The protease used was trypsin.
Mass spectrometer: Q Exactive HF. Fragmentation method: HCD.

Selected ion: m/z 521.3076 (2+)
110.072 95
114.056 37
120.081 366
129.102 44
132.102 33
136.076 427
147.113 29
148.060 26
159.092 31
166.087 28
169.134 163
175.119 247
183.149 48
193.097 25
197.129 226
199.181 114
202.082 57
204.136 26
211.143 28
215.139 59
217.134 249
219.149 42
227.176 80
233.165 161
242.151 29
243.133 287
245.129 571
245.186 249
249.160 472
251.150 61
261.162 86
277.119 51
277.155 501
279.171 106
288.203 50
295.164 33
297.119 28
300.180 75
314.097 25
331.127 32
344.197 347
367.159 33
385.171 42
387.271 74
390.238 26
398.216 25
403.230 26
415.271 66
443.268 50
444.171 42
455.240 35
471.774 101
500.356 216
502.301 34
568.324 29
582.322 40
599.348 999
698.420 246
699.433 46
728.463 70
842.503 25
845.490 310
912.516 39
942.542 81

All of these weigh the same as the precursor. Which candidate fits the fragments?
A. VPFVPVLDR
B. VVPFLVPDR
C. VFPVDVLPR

Answer: A
b and y ions matched in the spectrum: 12 for A, 6 for B and 8 for C.

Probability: 0.99
Identified fragments:
  120.081 immonium F
  169.134 a_2
  175.119 y_1
  197.129 b_2
  300.180 y_5++
  344.197 b_3
  403.230 y_3
  415.271 a_4
  443.268 b_4
  471.774 y_8++
  502.301 y_4
  582.322 y_5-NH3
  599.348 y_5
  698.420 y_6
  845.490 y_7
  942.542 y_8